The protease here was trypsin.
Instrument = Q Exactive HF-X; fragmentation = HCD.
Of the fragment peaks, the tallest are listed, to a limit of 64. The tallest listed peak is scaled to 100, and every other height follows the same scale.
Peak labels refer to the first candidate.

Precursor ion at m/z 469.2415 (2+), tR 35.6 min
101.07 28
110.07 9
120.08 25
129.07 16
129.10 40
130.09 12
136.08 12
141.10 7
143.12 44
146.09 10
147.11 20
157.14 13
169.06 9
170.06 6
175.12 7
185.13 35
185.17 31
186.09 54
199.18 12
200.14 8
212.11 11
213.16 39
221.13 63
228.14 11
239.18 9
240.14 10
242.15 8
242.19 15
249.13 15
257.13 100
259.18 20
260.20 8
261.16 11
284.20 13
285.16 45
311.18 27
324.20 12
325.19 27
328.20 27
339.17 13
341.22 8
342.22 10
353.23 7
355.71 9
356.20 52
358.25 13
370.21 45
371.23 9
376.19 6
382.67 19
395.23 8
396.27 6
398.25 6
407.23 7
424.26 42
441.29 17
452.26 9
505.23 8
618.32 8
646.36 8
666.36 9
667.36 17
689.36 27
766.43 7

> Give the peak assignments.
147.11: y1
261.16: y2
376.19: y3
505.23: y4
618.32: y5
689.36: y6
249.13: b2
129.10: y1-H2O
130.09: y1-NH3
221.13: a2
120.08: imm(F)

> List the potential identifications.
TFAIEDNK
Assignment confidence: secure

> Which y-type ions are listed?
y1, y2, y3, y4, y5 and y6.